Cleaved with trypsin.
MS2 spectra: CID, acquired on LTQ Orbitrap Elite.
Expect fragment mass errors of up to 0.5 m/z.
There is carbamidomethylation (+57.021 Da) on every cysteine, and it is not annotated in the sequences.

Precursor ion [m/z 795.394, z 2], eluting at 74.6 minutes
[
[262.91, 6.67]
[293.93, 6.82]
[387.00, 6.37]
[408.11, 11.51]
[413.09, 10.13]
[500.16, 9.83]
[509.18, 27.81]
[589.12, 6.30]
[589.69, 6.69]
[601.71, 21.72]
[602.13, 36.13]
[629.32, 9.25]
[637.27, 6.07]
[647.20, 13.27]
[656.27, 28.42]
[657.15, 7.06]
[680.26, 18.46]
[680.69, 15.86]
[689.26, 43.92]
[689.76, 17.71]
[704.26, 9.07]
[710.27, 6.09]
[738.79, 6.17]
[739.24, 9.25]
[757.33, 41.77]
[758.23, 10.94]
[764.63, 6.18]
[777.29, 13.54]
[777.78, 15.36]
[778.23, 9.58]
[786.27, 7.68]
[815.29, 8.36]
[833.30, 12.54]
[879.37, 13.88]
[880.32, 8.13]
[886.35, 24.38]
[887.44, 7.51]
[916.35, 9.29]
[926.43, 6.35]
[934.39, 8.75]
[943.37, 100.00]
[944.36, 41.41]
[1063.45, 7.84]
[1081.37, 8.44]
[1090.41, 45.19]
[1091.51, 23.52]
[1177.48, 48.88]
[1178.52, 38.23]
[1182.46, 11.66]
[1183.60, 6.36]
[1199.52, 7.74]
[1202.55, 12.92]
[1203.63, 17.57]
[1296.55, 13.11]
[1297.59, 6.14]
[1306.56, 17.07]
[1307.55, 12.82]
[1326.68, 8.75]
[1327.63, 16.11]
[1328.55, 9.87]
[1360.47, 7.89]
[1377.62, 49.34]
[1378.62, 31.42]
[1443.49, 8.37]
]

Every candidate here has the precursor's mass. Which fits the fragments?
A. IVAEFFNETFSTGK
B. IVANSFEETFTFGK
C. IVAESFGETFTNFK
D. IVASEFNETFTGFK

C, that is, IVAESFGETFTNFK.

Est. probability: 99%
Fragment assignments:
408.11 y3
413.09 b4
500.16 b5
509.18 y4
589.69 y10++
629.32 b6-H2O
647.20 b6
656.27 y5
657.15 y5 isotope
680.26 y12-H2O++
689.26 y12++
704.26 b7
738.79 y13++
757.33 y6
758.23 y6 isotope
786.27 precursor-H2O++
815.29 b8-H2O
833.30 b8
886.35 y7
887.44 y7 isotope
916.35 b9-H2O
926.43 y8-NH3
934.39 b9
943.37 y8
944.36 y8 isotope
1063.45 b10-H2O
1081.37 b10
1090.41 y9
1091.51 y9 isotope
1177.48 y10
1178.52 y10 isotope
1182.46 b11
1183.60 b11 isotope
1296.55 b12
1297.59 b12 isotope
1306.56 y11
1307.55 y11 isotope
1360.47 y12-NH3
1377.62 y12
1378.62 y12 isotope
1443.49 b13